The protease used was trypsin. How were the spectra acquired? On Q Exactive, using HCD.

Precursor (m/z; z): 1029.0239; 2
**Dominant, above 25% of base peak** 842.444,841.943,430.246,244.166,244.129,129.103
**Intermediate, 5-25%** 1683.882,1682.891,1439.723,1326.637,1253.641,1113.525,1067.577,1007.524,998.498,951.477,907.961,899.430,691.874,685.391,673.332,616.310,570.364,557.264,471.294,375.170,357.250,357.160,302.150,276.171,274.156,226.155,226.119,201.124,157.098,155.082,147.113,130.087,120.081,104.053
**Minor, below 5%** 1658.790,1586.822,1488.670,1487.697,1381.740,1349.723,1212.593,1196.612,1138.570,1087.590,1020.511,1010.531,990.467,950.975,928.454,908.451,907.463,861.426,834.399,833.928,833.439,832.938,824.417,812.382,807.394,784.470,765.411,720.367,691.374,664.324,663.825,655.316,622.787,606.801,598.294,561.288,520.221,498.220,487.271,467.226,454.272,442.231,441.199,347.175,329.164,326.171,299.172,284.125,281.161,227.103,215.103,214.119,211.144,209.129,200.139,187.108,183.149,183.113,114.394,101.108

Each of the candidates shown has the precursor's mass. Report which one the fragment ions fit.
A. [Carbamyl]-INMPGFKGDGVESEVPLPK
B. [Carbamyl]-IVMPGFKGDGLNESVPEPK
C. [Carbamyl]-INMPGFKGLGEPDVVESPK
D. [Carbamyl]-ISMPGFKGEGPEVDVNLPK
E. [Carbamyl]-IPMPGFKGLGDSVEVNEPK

Pick D, [Carbamyl]-ISMPGFKGEGPEVDVNLPK. b and y ion matches: 5 for A, 5 for B, 4 for C, 21 for D and 4 for E.

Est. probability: 90%
Labelled peaks: 147.113 (y1); 244.166 (y2); 357.250 (y3); 471.294 (y4); 570.364 (y5); 685.391 (y6); 1067.577 (y10); 1196.612 (y11); 1253.641 (y12); 1381.740 (y13); 691.374 (y13^2); 1682.891 (y16); 841.943 (y16^2); 907.463 (y17^2); 950.975 (y18^2); 157.098 (b1); 244.129 (b2); 375.170 (b3); 861.426 (b8); 990.467 (b9); 1487.697 (b14); 130.087 (y1-NH3); 226.155 (y2-H2O); 454.272 (y4-NH3); 832.938 (y16-H2O^2); 833.439 (y16-NH3^2); 226.119 (b2-H2O); 357.160 (b3-H2O); 129.103 (a1); 347.175 (a3); 1020.511 (precursor-NH3^2); 155.082 (int. PG); 183.149 (int. LP-CO); 187.108 (int. VD-CO); 211.144 (int. LP); 214.119 (int. VN); 215.103 (int. VD); 227.103 (int. PE); 276.171 (int. FK); 284.125 (int. EGP); 302.150 (int. PGF); 326.171 (int. PEV); 430.246 (int. PGFK); 441.199 (int. PEVD); 442.231 (int. DVNL); 487.271 (int. PGFKG); 616.310 (int. PGFKGE); 101.108 (immonium K); 104.053 (immonium M); 120.081 (immonium F); 691.874 (y13^2+i); 842.444 (y16^2+i); 907.961 (y17^2+i); 1683.882 (y16+i)